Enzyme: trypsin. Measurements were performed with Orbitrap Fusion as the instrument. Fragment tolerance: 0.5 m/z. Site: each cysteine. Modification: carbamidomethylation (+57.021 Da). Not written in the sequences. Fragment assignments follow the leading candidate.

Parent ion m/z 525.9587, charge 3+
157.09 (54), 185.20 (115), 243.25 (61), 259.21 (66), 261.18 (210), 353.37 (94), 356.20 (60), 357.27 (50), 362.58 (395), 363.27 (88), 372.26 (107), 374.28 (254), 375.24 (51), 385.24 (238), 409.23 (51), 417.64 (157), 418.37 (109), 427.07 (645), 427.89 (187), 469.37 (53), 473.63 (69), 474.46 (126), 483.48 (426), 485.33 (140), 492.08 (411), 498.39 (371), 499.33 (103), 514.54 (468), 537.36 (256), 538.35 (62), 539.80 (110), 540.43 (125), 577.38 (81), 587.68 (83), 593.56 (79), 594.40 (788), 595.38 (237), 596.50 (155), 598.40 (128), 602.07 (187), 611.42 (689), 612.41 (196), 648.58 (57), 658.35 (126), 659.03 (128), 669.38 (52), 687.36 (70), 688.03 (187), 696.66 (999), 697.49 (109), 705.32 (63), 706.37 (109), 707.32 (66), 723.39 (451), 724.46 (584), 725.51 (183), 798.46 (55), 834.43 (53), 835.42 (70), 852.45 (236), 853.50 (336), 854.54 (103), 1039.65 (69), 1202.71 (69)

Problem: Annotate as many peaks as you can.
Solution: 261.18 -> y2 +NK | 374.28 -> y3 +I | 537.36 -> y4 +Y | 594.40 -> y5 +G | 723.39 -> y6 +E | 852.45 -> y7 +E | 483.48 -> y8^2+ +L | 539.80 -> y9^2+ +L | 696.66 -> y12^2+ +AEI | 185.20 -> b2 +AI | 385.24 -> b4 +AE | 498.39 -> b5 +I | 611.42 -> b6 +L | 724.46 -> b7 +L | 853.50 -> b8 +E | 492.08 -> b9^2+ +E | 1039.65 -> b10 +G | 1202.71 -> b11 +Y | 602.07 -> b11^2+ | 658.35 -> b12^2+ +I | 243.25 -> y2-H2O | 356.20 -> y3-H2O | 577.38 -> y5-NH3 | 705.32 -> y6-H2O | 834.43 -> y7-H2O | 474.46 -> y8-H2O^2+ | 687.36 -> y12-H2O^2+ | 157.09 -> a2 | 362.58 -> b7^2+ or y6^2+ | 427.07 -> y7^2+ or b8^2+ | 706.37 -> y6-NH3 or b13-H2O^2+ | 375.24 -> y3 isotope | 499.33 -> b5 isotope | 538.35 -> y4 isotope | 595.38 -> y5 isotope | 612.41 -> b6 isotope | 725.51 -> b7 isotope | 854.54 -> b8 isotope

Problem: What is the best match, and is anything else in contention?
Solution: AIAEILLEEGYINK (99%)

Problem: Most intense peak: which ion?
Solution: The peak at m/z 696.66 belongs to y12^2+, i.e. the last 12 residues (AEILLEEGYINK), charge 2+.

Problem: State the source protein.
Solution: Small ribosomal subunit protein uS8 (rpsH, A0A0U2VHD9), residues 35 to 48.